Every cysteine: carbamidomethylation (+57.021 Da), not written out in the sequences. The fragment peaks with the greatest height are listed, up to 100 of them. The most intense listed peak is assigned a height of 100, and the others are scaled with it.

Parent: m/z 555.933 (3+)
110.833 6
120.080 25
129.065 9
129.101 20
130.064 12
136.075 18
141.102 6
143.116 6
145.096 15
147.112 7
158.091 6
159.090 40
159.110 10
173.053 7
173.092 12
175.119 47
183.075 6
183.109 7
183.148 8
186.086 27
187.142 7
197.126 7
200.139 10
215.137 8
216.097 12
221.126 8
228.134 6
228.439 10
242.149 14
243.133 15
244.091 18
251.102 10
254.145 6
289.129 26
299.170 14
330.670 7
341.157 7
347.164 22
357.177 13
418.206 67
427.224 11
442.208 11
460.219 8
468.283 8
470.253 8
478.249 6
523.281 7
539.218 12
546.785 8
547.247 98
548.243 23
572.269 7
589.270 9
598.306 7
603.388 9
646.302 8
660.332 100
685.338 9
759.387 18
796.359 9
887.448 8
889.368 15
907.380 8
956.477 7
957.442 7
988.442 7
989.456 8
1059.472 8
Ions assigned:
- 120.080: immonium F
- 129.065: internal AG
- 145.096: a2
- 158.091: y1-NH3
- 159.090: immonium W
- 173.092: b2
- 175.119: y1
- 200.139: internal QV-CO
- 215.137: internal LE-CO
- 216.097: internal DQ-CO
- 228.134: internal QV
- 243.133: internal LE
- 244.091: internal DQ
- 330.670: y6(2+)
- 341.157: b3-H2O
- 347.164: y3
- 418.206: y4
- 442.208: b4-H2O
- 460.219: b4
- 547.247: y5
- 589.270: b5-H2O
- 646.302: b6-H2O
- 660.332: y6
- 759.387: y7
- 887.448: y8
- 907.380: b8
- 988.442: b9-H2O
Top candidate: ATWTFGDQVLEAGDR
Certainty: very high, 99%
PTMs: none | Intensity explained: 59% | Bond coverage: 9 of 14 | Residues whose order the peaks leave open: A1-T2, W3-T4, F5-D7, G13-D14

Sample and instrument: The sample comes from Rattus norvegicus. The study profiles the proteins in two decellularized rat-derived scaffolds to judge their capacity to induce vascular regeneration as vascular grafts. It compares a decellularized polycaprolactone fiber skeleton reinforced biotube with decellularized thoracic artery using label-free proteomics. Conditions of this sample: material: decellularized polycaprolactone fiber reinforced biotube. Enzyme: trypsin. How were the spectra acquired? On Orbitrap Fusion, using HCD.